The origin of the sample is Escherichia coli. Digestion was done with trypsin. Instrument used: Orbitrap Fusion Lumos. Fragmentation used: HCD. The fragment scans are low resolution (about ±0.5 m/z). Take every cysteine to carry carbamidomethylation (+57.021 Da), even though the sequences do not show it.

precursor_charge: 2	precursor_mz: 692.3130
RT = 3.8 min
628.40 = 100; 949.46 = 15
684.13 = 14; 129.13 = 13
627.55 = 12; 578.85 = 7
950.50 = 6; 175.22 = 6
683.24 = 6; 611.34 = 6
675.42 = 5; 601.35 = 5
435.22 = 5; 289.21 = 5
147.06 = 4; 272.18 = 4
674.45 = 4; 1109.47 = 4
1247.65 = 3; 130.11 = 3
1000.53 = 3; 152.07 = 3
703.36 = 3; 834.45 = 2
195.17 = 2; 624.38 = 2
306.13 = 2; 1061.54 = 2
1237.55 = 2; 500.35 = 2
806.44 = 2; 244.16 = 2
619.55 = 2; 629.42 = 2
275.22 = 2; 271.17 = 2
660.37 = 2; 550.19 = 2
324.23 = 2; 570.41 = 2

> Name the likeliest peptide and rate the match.
ERTGAGMMDCKK
Assignment confidence: 0.99

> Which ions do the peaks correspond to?
129.13 y1-H2O, 147.06 y1, 275.22 y2, 627.55 y11++, 675.42 a7, 684.13 precursor-NH3++, 703.36 b7, 806.44 a8, 834.45 b8, 949.46 b9, 950.50 b9 13C, 1109.47 b10